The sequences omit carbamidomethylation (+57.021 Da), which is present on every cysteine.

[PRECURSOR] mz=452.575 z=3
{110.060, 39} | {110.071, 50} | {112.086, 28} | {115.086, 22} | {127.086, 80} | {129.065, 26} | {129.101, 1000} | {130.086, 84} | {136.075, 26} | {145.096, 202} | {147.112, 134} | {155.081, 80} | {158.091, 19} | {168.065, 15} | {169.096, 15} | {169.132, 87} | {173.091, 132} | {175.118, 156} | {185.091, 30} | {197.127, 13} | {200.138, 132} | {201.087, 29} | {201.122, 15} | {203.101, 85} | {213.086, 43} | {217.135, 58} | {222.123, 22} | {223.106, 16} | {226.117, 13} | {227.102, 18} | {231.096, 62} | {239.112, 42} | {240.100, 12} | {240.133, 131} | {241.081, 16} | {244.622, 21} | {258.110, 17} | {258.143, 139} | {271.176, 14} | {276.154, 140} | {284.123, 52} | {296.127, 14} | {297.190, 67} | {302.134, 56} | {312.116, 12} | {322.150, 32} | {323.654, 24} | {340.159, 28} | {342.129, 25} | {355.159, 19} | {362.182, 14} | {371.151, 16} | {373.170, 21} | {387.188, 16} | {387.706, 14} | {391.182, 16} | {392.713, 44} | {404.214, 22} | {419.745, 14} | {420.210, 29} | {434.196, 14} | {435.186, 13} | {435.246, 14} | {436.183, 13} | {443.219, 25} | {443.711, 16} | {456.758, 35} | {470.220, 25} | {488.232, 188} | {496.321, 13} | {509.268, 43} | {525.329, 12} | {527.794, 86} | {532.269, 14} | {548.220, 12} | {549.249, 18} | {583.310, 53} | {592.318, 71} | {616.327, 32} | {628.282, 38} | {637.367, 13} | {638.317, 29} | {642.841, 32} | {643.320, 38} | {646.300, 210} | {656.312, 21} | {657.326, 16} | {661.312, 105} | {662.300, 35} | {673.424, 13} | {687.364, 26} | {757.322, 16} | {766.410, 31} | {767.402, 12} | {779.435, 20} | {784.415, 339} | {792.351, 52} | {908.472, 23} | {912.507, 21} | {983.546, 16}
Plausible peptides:
1) ATEAAKPAKPDEK [99%]
Modified residues: none
Intensity explained: 58%
Bond coverage: 12 of 12
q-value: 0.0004
Source protein: Exosome RNA helicase MTR4 (MTREX, P42285)
Protein positions: 711-723
Protein's organism: Homo sapiens
Peptide ends: one end was not made by the enzyme
Order not shown by the fragments: none
Interpreted peaks:
y1: 147.11
y2: 276.15
y3: 391.18
y4: 488.23
y4 2+: 244.62
y5: 616.33
y6: 687.36
y7: 784.42
y7 2+: 392.71
y8: 912.51
y8 2+: 456.76
y9: 983.55
y10 2+: 527.79
y11 2+: 592.32
y12 2+: 642.84
b2: 173.09
b3: 302.13
b4: 373.17
y1-H2O: 129.10
y1-NH3: 130.09
y2-H2O: 258.14
y4-H2O: 470.22
y7-H2O: 766.41
y11-H2O 2+: 583.31
b2-H2O: 155.08
b3-H2O: 284.12
b4-H2O: 355.16
b8-NH3 2+: 362.18
b11-NH3 2+: 532.27
a2: 145.10
AAK internal: 271.18
AKP internal: 297.19
PDE internal: 342.13
PAKPD internal: 509.27

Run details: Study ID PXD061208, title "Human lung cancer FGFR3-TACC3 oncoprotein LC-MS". Species: Homo sapiens. Recorded for this sample: strain: A549; material: cell lysate immunoprecipitate; extract: anti-FLAG immunoprecipitation. The protease used was trypsin. Instrument used: Orbitrap Exploris 480. Fragmentation used: HCD.